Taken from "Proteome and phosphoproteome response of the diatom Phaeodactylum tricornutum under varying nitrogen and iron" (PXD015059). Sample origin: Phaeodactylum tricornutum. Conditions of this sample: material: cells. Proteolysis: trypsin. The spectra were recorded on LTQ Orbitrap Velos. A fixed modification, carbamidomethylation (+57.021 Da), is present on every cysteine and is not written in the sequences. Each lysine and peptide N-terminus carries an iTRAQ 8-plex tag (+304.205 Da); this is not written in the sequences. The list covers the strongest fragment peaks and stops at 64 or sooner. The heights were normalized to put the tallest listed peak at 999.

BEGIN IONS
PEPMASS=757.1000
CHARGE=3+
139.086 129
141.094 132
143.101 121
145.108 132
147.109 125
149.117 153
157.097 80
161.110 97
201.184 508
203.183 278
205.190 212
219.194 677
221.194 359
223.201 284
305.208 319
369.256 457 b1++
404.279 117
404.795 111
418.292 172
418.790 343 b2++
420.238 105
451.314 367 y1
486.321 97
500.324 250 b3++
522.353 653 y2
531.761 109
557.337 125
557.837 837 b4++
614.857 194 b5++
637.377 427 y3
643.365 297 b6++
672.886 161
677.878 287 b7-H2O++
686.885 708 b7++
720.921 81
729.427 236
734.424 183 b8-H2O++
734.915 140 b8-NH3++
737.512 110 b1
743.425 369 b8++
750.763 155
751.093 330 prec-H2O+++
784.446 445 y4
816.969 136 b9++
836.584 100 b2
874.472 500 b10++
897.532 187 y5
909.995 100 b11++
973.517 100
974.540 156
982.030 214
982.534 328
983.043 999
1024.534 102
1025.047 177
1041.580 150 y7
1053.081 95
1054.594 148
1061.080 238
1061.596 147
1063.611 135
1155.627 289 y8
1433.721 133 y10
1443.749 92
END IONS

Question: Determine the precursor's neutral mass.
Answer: Evaluating 3 × (m/z − 1.00728) gives 2268.278 Da.

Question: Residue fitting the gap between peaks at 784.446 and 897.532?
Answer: The residue mass of leucine or isoleucine (L/I) is 113.084, which matches the gap of 113.086.

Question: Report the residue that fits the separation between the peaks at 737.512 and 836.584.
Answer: The residue mass of valine (V) is 99.068, which matches the gap of 99.072.

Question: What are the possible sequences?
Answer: KVYDNGSLFDAK, 99%

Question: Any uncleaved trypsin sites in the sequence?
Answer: Missed sites: 1, after K1.

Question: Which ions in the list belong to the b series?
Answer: b1, b2, b3, b4, b5, b6, b7, b8, b9, b10 and b11.